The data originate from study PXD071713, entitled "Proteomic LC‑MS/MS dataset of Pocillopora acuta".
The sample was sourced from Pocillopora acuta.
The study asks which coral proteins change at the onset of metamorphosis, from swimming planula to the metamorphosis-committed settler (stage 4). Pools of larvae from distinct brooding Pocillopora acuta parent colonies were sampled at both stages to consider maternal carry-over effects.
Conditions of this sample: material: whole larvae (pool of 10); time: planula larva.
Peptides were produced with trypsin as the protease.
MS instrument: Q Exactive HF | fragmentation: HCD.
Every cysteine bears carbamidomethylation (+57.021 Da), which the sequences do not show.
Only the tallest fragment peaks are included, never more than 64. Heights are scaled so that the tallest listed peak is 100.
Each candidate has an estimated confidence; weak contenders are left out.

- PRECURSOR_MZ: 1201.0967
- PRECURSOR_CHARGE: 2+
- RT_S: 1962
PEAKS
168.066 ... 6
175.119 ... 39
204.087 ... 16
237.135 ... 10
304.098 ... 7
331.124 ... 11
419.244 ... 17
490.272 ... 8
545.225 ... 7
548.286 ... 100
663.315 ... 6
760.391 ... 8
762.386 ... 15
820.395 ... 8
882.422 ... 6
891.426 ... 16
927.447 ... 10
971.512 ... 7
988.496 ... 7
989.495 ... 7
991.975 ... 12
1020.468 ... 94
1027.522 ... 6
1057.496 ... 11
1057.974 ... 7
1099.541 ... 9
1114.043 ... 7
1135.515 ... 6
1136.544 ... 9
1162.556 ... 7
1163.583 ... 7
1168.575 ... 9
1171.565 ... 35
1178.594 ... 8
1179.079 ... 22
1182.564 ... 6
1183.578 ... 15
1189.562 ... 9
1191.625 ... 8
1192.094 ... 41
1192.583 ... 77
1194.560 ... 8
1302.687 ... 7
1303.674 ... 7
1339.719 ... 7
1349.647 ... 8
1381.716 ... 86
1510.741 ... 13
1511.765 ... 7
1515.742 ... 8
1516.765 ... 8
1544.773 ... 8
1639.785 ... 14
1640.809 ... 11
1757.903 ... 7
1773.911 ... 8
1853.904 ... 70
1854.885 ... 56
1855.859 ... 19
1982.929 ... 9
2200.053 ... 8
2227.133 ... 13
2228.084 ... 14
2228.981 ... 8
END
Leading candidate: TNDVDVEINVIDINDNKPVM[Oxidation]K - 0.90
Molecular formula: C101H169N27O38S
Bonds covered: 5 of 20
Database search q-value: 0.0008
Observed mass: 2400.179 Da
Order not shown by the fragments: T1-D3, V4-D5, E7-V10, I11-K17, P18-K21
Interpreted peaks: 490.272 -> y4; 1302.687 -> y11; 1757.903 -> y15; 331.124 -> b3 +TND; 545.225 -> b5 +VD; 1099.541 -> b10; 1171.565 -> y10-H2O; 1027.522 -> y18-NH3²⁺; 1192.094 -> precursor-H2O²⁺; 1192.583 -> precursor-NH3²⁺